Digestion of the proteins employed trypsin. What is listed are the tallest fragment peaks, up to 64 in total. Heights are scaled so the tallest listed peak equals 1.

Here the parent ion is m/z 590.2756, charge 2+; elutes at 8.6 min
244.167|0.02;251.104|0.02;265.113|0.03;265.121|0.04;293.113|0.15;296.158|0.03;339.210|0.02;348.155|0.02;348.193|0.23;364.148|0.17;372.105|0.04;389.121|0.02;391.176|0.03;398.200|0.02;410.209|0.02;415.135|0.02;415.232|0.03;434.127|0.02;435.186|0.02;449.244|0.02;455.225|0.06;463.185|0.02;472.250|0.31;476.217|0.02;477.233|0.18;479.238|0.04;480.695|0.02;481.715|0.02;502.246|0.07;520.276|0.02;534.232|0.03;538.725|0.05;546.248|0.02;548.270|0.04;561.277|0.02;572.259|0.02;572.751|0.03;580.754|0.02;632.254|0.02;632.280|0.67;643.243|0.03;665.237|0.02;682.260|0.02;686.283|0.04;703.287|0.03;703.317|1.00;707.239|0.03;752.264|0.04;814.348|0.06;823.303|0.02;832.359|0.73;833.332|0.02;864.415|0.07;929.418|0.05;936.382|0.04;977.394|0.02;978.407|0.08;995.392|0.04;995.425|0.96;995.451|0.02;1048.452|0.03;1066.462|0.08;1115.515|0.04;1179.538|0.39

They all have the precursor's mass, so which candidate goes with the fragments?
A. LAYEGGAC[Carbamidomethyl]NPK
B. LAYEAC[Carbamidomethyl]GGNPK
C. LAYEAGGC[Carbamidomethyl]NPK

Candidate B: LAYEAC[Carbamidomethyl]GGNPK. The b and y ions that match come to 8 for A, 12 for B and 10 for C.

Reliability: confident
Annotation: 244.167 (y2), 293.113 (int. YE), 348.193 (b3), 364.148 (int. AYE), 389.121 (int. C[Carbamidomethyl]GGN), 398.200 (y4-NH3), 415.232 (y4), 435.186 (int. AYEA), 455.225 (y5-NH3), 472.250 (y5), 477.233 (b4), 520.276 (a5), 548.270 (b5), 632.280 (y6), 686.283 (y7-NH3), 703.317 (y7), 814.348 (y8-H2O), 832.359 (y8), 936.382 (b9), 978.407 (y9-NH3), 995.425 (y9), 1048.452 (y10-H2O), 1066.462 (y10), 1179.538 (prec)